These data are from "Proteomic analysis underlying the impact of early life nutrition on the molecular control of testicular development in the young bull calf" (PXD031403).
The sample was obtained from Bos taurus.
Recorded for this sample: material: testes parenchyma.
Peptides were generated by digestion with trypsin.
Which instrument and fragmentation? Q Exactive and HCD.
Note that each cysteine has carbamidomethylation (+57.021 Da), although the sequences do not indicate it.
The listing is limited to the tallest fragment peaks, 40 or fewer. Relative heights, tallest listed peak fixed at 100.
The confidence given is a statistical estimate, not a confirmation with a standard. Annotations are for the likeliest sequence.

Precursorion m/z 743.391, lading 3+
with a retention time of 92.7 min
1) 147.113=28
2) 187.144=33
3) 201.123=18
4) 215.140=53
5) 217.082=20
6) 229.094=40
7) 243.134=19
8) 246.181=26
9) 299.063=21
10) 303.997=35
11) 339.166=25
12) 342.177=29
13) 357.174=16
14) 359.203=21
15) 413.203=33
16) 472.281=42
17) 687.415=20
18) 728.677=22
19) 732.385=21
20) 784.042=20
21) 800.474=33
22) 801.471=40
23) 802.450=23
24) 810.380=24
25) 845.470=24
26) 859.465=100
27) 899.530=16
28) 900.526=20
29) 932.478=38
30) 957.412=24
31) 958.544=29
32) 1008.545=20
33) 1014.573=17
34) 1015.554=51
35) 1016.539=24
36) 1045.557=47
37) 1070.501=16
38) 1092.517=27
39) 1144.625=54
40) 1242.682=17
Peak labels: y6+ 687.42 | y7+ +D 802.45 | y8+ +G 859.47 | y9+ +V 958.54 | y10+ +S 1045.56 | b10+ 957.41 | b11+ +L 1070.50
Sequence: AAEPAASCQALLSVGDLQASLR
How sure: 0.90
Modifications: only the fixed ones
Calculated monoisotopic mass: 2227.1267 Da
Backbone bonds with an ion: 7 of 21
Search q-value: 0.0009
Order not fixed by the main ion series: A1-A10, L17-R22